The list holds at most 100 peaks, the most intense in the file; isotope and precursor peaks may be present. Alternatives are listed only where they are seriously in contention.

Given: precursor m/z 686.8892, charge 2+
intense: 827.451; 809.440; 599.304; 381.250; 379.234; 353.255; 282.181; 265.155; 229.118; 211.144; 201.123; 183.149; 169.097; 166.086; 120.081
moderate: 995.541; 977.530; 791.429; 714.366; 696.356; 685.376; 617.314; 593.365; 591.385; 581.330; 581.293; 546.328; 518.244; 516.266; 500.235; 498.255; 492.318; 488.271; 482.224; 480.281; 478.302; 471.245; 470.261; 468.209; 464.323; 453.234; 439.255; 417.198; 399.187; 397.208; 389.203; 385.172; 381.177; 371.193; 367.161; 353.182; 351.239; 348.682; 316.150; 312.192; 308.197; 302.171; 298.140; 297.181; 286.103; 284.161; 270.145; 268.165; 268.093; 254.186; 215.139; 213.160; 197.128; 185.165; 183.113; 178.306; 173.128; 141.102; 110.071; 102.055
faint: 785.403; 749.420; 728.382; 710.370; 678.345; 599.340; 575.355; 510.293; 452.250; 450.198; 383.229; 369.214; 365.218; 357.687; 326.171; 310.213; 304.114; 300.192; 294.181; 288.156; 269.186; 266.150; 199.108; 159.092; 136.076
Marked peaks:
166.09	y1 +F
265.16	y2 +V
546.33	y5 +PAL
229.12	b2 +VE
316.15	b3 +S
516.27	b5 +SL
617.31	b6 +T
714.37	b7 +P
827.45	b8 +L
995.54	b10 +PA
298.14	b3-H2O
385.17	b4-H2O
498.26	b5-H2O
599.30	b6-H2O
696.36	b7-H2O
809.44	b8-H2O
977.53	b10-H2O
201.12	a2
288.16	a3
488.27	a5
282.18	int LPA
284.16	int SLT-H2O
286.10	int ESS-H2O
294.18	int LTP-H2O
302.17	int SLT
304.11	int ESS
308.20	int PLP
312.19	int LTP
379.23	int PLPA
381.25	int PALV
389.20	int SSLT
417.20	int ESSL
492.32	int PLPAL
591.39	int PLPALV
102.06	immonium E
120.08	immonium F
Shortlist:
1. VESSLTPLPALVF (prob. 0.99)
Modified residues: none | Calculated monoisotopic mass: 1371.7650 Da | Precursor mass error: -0.8 ppm | Intensity explained: 53% | Cleavages seen: 9 of 12 | Measured neutral mass: 1371.764 Da | Residues the ladder does not order: V1-E2, S4-L5, P9-A10

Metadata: The sample was sourced from Scylla paramamosain. Cleaved with trypsin. The measurements used Orbitrap Fusion Lumos as the mass spectrometer and HCD for fragmentation.